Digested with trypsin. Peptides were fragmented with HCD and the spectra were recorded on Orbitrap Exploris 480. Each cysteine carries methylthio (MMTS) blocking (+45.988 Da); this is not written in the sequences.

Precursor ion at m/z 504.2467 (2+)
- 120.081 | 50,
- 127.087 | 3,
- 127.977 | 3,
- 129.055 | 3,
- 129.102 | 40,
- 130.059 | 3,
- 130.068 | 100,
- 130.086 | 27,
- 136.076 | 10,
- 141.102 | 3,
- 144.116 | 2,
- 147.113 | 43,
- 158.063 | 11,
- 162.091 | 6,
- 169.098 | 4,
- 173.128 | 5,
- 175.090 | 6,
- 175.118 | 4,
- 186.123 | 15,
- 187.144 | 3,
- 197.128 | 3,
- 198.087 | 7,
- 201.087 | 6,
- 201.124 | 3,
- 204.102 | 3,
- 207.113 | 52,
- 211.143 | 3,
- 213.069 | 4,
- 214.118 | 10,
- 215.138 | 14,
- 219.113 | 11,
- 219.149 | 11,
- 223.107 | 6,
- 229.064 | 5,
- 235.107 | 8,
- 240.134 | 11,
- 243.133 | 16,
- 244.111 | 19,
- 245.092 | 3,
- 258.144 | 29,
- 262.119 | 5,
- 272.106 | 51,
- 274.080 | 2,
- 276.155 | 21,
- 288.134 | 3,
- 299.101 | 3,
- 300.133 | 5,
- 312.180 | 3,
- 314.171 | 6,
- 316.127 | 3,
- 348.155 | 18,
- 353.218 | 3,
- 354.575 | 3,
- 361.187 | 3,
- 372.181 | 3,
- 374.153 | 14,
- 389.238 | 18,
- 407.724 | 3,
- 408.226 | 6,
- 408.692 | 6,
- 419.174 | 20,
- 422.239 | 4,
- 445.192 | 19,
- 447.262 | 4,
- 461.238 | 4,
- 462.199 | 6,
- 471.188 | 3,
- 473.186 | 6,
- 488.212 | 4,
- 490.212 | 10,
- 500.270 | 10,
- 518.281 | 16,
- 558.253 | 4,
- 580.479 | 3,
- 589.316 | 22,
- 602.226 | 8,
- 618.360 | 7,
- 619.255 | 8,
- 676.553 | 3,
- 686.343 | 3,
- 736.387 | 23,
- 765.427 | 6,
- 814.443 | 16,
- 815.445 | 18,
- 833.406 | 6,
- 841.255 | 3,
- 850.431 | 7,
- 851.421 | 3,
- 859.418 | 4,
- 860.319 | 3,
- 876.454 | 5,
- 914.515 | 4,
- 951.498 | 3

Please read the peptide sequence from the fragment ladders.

For the precursor at m/z 504.2467 in charge state 2+, the neutral mass is 1006.479 Da.

y series, read from the C-terminus, beginning at water plus a proton (19.018):
y1 147.113: +128.095 = K
y2 276.155: +129.042 = E
y3 389.238: +113.083 = L/I
y4 518.281: +129.043 = E
y5 589.316: +71.035 = A
y6 736.387: +147.071 = F
y7 850.431: +114.044 = N
Going from the last y ion to the whole peptide (MH+): 157.06 = M with the terminal +26.02

Take a proton (1.007) as the start and read the b series from the N-terminus:
b1 158.063: +157.056 = M with the terminal +26.02
b2 272.106: +114.043 = N
b3 419.174: +147.068 = F
b4 490.212: +71.038 = A
b5 619.255: +129.043 = E
Step from the last b ion to MH+ less water: 370.22 = an unresolved gap

This spectrum was matched to [Delta:H(2)C(2)]-MNFAEIEK, which has a computed mass of 1006.479 Da. Note that the steps do not separate L from I.

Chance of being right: 90%
Annotated peaks: 147.11 y1+, 276.16 y2+, 389.24 y3+, 518.28 y4+, 589.32 y5+, 736.39 y6+, 850.43 y7+, 158.06 b1+, 272.11 b2+, 419.17 b3+, 490.21 b4+, 619.26 b5+, 129.10 y1-H2O+, 130.09 y1-NH3+, 258.14 y2-H2O+, 500.27 y4-H2O+, 833.41 y7-NH3+, 473.19 b4-NH3+, 602.23 b5-NH3+, 130.07 a1+, 244.11 a2+, 201.09 internal AE, 215.14 internal EI-CO, 219.11 internal FA, 243.13 internal EI, 262.12 internal NF, 314.17 internal AEI, 348.16 internal FAE, 461.24 internal FAEI, 462.20 internal NFAE, 120.08 immonium F